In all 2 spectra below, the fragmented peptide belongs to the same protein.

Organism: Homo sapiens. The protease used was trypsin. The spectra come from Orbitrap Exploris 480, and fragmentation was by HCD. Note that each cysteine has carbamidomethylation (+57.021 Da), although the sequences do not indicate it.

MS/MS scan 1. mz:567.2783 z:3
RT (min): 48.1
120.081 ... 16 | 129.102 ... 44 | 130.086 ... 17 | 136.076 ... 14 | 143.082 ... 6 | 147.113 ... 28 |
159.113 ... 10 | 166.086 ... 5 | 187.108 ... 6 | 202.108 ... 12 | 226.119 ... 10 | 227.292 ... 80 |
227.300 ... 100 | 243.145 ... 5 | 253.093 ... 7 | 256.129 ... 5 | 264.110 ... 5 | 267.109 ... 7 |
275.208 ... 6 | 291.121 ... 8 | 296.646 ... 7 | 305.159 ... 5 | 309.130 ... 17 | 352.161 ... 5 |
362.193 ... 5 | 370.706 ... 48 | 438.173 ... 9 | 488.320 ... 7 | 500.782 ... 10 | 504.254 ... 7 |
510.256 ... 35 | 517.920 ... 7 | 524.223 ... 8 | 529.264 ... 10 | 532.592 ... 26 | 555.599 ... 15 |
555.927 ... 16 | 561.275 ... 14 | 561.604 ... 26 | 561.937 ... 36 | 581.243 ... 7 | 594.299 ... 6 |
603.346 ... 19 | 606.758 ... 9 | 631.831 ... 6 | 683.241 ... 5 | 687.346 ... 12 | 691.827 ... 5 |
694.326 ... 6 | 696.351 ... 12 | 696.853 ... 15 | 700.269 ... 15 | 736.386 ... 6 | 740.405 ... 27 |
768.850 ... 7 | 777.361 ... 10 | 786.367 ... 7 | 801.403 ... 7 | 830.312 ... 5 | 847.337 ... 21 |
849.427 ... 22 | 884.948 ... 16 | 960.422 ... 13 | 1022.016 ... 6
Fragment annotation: y1 at 147.113; y2 at 275.208; y4 at 488.320; y5 at 603.346; y6 at 740.405; y6^2+ at 370.706; y8^2+ at 500.782; y10^2+ at 631.831; y11^2+ at 696.351; y12^3+ at 510.256; y13^3+ at 529.264; b3 at 309.130; b4 at 438.173; b6 at 700.269; b7 at 847.337; b8 at 960.422; b10^2+ at 606.758; b13^2+ at 777.361; y1-H2O at 129.102; y1-NH3 at 130.086; y6-NH3^2+ at 362.193; y11-H2O^2+ at 687.346; b3-H2O at 291.121; b6-NH3 at 683.241; b7-NH3 at 830.312; b13-NH3^2+ at 768.850; parent-H2O^3+ at 561.275; parent-NH3^3+ at 561.604; internal-HDV at 352.161; imm F at 120.081; parent-NH3^3+ 13C at 561.937; y11^2+ 13C at 696.853
Sequences that fit:
- NGHEFDFIHDVNKK (prob. 0.99)

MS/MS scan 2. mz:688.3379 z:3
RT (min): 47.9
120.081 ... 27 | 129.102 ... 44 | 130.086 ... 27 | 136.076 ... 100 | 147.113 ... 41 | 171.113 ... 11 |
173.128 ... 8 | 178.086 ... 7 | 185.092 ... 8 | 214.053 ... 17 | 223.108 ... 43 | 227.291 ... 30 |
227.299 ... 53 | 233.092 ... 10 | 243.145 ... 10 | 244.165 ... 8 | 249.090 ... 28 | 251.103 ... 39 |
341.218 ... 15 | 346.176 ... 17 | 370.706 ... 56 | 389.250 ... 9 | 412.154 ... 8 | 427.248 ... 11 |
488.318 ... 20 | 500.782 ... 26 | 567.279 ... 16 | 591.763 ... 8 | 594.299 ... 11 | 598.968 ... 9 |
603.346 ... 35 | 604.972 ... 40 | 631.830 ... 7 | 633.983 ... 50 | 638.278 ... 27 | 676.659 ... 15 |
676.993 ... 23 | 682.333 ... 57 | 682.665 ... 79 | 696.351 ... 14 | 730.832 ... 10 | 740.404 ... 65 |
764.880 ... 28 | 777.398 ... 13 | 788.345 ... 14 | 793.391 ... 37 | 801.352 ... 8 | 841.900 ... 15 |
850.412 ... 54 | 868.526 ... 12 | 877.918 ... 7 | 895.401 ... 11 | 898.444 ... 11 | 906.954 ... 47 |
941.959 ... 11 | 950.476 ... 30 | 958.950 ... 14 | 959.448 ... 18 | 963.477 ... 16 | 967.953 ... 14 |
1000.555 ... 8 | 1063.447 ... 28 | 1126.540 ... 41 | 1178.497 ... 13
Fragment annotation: y1 at 147.113; y3 at 389.250; y4 at 488.318; y5 at 603.346; y6 at 740.404; y6^2+ at 370.706; y7^2+ at 427.248; y8 at 1000.555; y8^2+ at 500.782; y10^2+ at 631.830; y11^2+ at 696.351; y12^2+ at 764.880; y13^2+ at 793.391; y14^2+ at 850.412; y14^3+ at 567.279; y15^2+ at 906.954; y15^3+ at 604.972; y16^2+ at 950.476; y16^3+ at 633.983; b2 at 251.103; b7 at 801.352; b9 at 1063.447; b12^2+ at 730.832; b13^2+ at 788.345; b16^2+ at 958.950; y1-H2O at 129.102; y1-NH3 at 130.086; y14-NH3^2+ at 841.900; y15-NH3^2+ at 898.444; y16-NH3^2+ at 941.959; b2-H2O at 233.092; b3-H2O at 346.176; a2 at 223.108; parent-H2O^3+ at 682.333; parent-NH3^3+ at 682.665; internal-NK at 243.145; imm F at 120.081; imm Y at 136.076; b16^2+ 13C at 959.448
Sequences that fit:
- YSLNGHEFDFIHDVNKK (prob. 0.99)

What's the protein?
Lactadherin (MFGE8, Q08431).

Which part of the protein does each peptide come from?
YSLNGHEFDFIHDVNKK (162-178), NGHEFDFIHDVNKK (165-178).

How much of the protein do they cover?
A total of 17 of 387 residues (4%).